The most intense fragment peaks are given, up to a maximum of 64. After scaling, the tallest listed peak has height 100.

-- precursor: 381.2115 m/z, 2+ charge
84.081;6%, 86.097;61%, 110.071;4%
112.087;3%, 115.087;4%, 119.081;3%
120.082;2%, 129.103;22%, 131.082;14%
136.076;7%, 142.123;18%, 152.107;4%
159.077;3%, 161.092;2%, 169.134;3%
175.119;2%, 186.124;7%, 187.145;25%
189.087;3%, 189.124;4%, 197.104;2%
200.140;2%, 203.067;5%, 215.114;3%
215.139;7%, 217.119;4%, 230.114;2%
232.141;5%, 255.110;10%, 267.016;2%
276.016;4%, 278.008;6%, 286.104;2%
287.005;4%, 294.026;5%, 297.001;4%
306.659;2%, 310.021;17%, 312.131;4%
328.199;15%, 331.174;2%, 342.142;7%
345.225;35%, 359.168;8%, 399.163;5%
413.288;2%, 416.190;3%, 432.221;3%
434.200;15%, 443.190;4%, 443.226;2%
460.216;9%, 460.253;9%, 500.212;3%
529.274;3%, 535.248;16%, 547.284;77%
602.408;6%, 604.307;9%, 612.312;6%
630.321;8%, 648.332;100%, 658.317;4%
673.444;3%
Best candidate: ITSDRGL
Probability correct: 80%
Also possible: ITSDLGR (prob. 15%)
The fragments do not clearly separate these candidates.
Precursor neutral mass: 760.408 Da
Marked peaks, assuming the first: y2 = 189.124, y3 = 345.225, y4 = 460.253, y5 = 547.284, y6 = 648.332, b2 = 215.139, b6 = 630.321, y3-NH3 = 328.199, y4-NH3 = 443.226, y5-H2O = 529.274, b6-H2O = 612.312, b6-H2O^2+ = 306.659, a2 = 187.145, TS-CO internal = 161.092, TS internal = 189.087, SD internal = 203.067, SDR internal = 359.168, SDRG internal = 416.190, TSDR internal = 460.216, L/I immonium = 86.097, R-NH3 immonium = 112.087

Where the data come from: The origin of the sample is Caenorhabditis elegans. Sample conditions: strain: syp-4::ha(ie29); gfp::cosa-1(meIs8); genotype: HA-tagged SYP-4, GFP-tagged COSA-1; material: meiotic nuclei from germline; time: young adult (48 hours after L1); medium: peptone-enriched nematode growth medium with E. coli OP50; treatment: bait: anti-HA antibody (SYP-4::HA); extract: anti-HA immunoprecipitation, in-gel digestion. Protease: chymotrypsin.